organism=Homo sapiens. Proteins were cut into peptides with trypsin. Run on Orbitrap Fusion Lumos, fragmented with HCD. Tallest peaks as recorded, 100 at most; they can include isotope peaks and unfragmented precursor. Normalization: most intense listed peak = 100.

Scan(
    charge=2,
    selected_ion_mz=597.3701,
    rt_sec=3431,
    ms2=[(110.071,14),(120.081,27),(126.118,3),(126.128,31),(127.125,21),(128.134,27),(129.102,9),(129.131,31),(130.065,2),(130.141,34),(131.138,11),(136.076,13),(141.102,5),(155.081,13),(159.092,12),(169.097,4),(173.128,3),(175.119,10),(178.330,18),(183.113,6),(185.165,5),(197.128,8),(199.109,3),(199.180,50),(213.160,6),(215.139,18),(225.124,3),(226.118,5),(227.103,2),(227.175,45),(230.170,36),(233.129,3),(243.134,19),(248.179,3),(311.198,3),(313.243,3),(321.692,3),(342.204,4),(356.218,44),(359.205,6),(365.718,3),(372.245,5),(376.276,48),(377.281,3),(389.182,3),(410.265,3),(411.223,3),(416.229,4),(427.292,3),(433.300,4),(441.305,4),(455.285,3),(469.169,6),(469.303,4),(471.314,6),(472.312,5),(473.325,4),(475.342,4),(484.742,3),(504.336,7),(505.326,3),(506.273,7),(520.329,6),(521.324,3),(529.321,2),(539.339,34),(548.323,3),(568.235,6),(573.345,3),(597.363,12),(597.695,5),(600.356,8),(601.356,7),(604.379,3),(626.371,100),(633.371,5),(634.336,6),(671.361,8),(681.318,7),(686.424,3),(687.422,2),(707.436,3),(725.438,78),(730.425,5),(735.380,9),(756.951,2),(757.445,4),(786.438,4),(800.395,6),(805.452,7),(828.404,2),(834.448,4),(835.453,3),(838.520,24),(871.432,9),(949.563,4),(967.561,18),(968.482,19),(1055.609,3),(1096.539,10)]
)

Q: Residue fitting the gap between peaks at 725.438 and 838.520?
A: The gap amounts to 113.082; the matching residue is leucine or isoleucine (L/I) at residue mass 113.084.

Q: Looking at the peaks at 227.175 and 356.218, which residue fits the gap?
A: Observed 129.043, residue mass 129.043, matched to glutamate (E).

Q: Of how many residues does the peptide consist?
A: Its length is 8 residues.

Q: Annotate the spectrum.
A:
- reporter ion, 126.118
- reporter ion, 126.128
- reporter ion, 127.125
- reporter ion, 128.134
- reporter ion, 129.131
- reporter ion, 130.141
- reporter ion, 131.138
- Y immonium, 136.076
- int. IV-CO, 185.165
- a2, 199.180
- int. IV, 213.160
- int. LE-CO, 215.139
- int. LE-H2O, 225.124
- b2, 227.175
- tag ion, 230.170
- int. LE, 243.134
- int. EIV, 342.204
- b3, 356.218
- y1, 376.276
- y1 M+1, 377.281
- a4, 441.305
- int. LEIV, 455.285
- b4, 469.303
- y2-H2O, 521.324
- y2, 539.339
- y3, 626.371
- y4, 725.438
- y5, 838.520
- y6-H2O, 949.563
- y6, 967.561

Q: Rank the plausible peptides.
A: LLEIVSYK(tmt), 99%

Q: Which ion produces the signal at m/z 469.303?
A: The peak at m/z 469.303 is b4: the first 4 residues (LLEI), charge 1+.

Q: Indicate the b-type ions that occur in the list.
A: b2, b3 and b4.

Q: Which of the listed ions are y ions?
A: y1, y2, y3, y4, y5 and y6.